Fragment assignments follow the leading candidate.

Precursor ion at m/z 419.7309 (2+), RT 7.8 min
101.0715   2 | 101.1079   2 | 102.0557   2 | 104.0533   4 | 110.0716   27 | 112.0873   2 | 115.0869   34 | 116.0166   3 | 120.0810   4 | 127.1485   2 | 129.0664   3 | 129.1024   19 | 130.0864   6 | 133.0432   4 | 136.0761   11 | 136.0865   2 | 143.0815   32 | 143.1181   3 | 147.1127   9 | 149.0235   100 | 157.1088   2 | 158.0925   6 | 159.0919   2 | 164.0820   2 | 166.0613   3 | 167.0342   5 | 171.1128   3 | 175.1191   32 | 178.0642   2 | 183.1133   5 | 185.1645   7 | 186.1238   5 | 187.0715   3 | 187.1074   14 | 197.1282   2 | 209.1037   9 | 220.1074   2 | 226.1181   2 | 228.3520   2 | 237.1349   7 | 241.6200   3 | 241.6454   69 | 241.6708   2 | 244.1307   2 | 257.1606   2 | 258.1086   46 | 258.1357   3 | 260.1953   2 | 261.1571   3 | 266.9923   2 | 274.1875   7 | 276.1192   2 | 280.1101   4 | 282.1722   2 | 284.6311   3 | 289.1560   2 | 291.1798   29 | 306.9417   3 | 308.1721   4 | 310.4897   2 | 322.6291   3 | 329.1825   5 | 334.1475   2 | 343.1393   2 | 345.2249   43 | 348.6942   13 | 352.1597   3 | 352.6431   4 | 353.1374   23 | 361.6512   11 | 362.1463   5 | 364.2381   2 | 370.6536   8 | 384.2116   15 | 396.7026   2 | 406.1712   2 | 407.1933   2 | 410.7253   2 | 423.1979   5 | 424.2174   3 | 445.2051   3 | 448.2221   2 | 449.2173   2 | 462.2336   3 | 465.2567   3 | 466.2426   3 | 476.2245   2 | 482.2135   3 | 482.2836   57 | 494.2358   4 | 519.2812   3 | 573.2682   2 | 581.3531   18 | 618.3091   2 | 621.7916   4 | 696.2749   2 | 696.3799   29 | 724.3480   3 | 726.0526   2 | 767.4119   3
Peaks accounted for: 175.12 y1, 274.19 y2, 345.22 y3, 482.28 y4, 241.65 y4++, 581.35 y5, 291.18 y5++, 696.38 y6, 348.69 y6++, 767.41 y7, 384.21 y7++, 143.08 b2, 258.11 b3, 494.24 b5, 157.11 y1-H2O, 158.09 y1-NH3, 257.16 y2-NH3, 465.26 y4-NH3, 476.22 b5-H2O, 115.09 a2, 466.24 a5, 410.73 parent-H2O++, 143.12 internal-AV-CO, 171.11 internal-AV, 187.07 internal-AD, 209.10 internal-HA, 237.13 internal-VH, 308.17 internal-VHA, 352.16 internal-DVH, 423.20 internal-ADVH, 110.07 imm(H), 112.09 imm(R-NH3)
First choice: AADVHAVR [0.99]
Theoretical neutral mass: 837.4457 Da; Mass error: +1.8 ppm; Bonds covered: 7 of 7; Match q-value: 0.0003; Residues the ladder does not order: none

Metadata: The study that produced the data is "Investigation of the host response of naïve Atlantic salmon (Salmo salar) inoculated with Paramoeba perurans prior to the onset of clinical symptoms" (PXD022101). This sample is of Salmo salar origin. Conditions of this sample: material: blood serum. Protease used: trypsin. Precursors were fragmented using HCD; instrument: Q Exactive.